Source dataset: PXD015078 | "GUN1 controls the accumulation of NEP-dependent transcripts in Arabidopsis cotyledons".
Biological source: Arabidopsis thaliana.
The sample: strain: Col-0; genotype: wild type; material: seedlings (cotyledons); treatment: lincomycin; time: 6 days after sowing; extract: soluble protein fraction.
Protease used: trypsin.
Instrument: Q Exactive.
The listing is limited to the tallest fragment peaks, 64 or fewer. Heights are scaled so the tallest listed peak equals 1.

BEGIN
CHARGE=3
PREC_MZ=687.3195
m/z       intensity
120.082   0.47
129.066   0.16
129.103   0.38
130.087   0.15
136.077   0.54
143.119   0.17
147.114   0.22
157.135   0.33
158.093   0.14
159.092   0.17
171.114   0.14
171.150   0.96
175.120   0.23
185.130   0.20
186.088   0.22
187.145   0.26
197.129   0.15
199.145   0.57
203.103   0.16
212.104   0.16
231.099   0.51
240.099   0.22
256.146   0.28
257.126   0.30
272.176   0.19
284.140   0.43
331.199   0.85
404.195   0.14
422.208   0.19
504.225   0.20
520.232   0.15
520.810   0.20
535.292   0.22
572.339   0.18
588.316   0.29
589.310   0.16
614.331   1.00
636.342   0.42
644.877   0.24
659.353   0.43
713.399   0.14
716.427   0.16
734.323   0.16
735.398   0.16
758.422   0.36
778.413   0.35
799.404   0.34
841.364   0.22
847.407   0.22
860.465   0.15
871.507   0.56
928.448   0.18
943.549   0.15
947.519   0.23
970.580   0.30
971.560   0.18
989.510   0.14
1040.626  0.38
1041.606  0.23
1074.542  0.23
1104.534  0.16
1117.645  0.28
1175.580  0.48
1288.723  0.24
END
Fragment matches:
y1-H2O+ 129.103
y1-NH3+ 130.087
imm(Y) 136.077
y1+ 147.114
imm(W) 159.092
a2+ 231.099
y3-H2O+ 404.195
y3+ 422.208
y4+ 535.292
y5-CH4SO+ 572.339
y5+ 636.342
y6+ 799.404
y7+ 928.448
Likeliest peptide: EEPWYGIEQEYTLM[Oxidation]QK (strong, 90%)
Elemental formula: C93H134N20O31S | Monoisotopic mass: 2058.9245 Da | Intensity explained: 20% | Backbone bonds with an ion: 6 of 15 | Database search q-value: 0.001 | Source protein: Glutamine synthetase cytosolic isozyme 1-3 (GLN1-3, Q9LVI8) | Organism: Arabidopsis thaliana | Precursor neutral mass: 2058.937 Da